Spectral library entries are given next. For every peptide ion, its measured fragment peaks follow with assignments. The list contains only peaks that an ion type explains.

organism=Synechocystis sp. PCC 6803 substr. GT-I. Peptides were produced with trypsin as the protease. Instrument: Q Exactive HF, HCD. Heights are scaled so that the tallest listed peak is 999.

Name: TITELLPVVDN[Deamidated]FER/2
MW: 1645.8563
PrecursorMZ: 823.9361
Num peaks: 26
175.119 54 y(1)+
187.144 226 a(2)+
197.129 61 b(2)-H2O+
215.139 181 b(2)+
231.098 131 internal TE
298.176 49 b(3)-H2O+
310.213 122 internal LPV
316.187 63 b(3)+
326.171 54 internal ITE-H2O
344.182 215 internal ITE
427.219 175 b(4)-H2O+
445.230 153 b(4)+
451.230 282 y(3)+
457.266 50 internal ITEL
530.318 43 a(5)+
540.303 209 b(5)-H2O+
558.313 115 b(5)+
566.257 181 y(4)+
653.387 63 b(6)-H2O+
681.284 37 y(5)+
780.352 43 y(6)+
976.475 999 y(8)+
1089.560 208 y(9)+
1202.644 79 y(10)+
1331.688 35 y(11)+
1432.734 78 y(12)+
Reliability: high, 99%